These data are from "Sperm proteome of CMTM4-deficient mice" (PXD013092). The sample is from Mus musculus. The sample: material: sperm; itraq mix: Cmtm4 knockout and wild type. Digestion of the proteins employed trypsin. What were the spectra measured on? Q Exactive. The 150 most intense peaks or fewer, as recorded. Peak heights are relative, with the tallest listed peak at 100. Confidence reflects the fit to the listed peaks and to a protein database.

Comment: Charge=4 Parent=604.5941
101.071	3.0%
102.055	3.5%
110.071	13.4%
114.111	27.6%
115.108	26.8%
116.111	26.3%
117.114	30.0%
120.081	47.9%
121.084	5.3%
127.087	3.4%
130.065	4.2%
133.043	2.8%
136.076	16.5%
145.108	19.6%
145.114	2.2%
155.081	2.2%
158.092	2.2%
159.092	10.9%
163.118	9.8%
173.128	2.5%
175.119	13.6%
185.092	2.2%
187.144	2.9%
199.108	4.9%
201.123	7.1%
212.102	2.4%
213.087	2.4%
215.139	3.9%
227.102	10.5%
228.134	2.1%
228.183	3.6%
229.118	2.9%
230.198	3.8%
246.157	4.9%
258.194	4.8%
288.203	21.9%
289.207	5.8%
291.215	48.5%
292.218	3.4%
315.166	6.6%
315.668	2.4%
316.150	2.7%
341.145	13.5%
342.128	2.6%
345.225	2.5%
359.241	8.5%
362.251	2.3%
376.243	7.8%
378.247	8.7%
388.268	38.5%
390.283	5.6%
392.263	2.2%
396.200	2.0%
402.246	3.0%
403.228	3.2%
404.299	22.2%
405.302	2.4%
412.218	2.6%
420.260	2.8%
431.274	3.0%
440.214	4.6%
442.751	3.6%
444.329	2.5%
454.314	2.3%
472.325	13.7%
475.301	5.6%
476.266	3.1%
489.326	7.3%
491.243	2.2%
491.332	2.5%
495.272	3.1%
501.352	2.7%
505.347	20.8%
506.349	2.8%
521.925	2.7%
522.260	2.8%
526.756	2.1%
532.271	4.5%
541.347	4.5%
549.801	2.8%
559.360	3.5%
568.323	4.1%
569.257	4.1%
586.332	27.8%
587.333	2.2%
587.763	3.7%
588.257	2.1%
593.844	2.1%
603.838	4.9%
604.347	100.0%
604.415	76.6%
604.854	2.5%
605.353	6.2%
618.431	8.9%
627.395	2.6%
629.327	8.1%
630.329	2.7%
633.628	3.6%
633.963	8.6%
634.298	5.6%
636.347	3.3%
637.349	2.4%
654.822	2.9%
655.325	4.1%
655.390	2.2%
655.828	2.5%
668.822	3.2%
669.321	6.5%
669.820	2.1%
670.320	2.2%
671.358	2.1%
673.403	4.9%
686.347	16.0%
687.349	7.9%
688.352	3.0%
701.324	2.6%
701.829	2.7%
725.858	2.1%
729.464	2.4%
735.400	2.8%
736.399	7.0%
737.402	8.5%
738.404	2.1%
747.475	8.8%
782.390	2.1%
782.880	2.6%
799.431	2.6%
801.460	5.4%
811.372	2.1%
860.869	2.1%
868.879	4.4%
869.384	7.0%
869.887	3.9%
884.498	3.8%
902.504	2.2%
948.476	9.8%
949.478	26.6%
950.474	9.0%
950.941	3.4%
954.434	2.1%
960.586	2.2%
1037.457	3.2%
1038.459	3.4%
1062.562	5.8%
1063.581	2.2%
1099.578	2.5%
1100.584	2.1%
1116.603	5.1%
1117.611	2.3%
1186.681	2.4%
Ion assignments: 101.07 (Imm-Q), 102.06 (Imm-E), 114.11 (reporter), 115.11 (reporter), 116.11 (reporter), 117.11 (reporter), 145.11 (cleaved tag), 246.16 (b1), 291.22 (y1), 292.22 (y1 isotope), 315.17 (int LSN), 316.15 (int TVD), 341.15 (int PEN), 359.24 (b2), 404.30 (y2), 405.30 (y2 isotope), 440.21 (int PENV), 444.33 (a3), 454.31 (b3-H2O), 472.33 (b3), 505.35 (y3), 506.35 (y3 isotope), 541.35 (b4-H2O), 559.36 (b4), 569.26 (int PENVE), 593.84 (y9++), 618.43 (y4), 655.39 (b5-H2O), 673.40 (b5), 729.46 (y5-H2O), 747.48 (y5), 801.46 (b6), 884.50 (b7-H2O), 902.50 (b7), 960.59 (y7), 1099.58 (b9-NH3), 1100.58 (b9-NH3 isotope), 1116.60 (b9), 1117.61 (b9 isotope), 1186.68 (y9)
Sequence: (+144.10)-TILSNQTVDIPENVEITLK(+144.10)
Chance of being right: 0.99
Modifications: an iTRAQ 4-plex tag on the N-terminus and an iTRAQ 4-plex tag on K19; Calculated mass: 2414.3512 Da; Error: -1.6 ppm; Backbone bonds with an ion: 15 of 18; Residues whose order the peaks leave open: V8-D9, P11-E12, N13-V14